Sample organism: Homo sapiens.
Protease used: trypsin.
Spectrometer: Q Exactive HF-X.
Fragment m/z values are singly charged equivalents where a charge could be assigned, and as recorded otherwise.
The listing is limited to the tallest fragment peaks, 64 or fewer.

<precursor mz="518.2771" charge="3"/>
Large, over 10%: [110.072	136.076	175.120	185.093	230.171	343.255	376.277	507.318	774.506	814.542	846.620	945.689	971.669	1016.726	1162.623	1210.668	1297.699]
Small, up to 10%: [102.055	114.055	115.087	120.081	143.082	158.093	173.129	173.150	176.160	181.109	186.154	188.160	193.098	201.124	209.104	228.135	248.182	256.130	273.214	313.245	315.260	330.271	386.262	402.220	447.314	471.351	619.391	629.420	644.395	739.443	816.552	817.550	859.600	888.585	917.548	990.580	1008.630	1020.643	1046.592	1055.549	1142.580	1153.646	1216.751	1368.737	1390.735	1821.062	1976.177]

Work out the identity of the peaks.
376.277: y1; 774.506: y4; 990.580: y6; 1153.646: y7; 1210.668: y8; 1297.699: y9; 1368.737: y10; 114.055: b1; 185.093: b2; 256.130: b3; 644.395: y3-NH3; 228.135: a3; 102.055: imm. E; 136.076: imm. Y; 230.171: whole tag

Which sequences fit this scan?
[Acetyl]-AAASGYTDLREK[TMT6plex], 0.99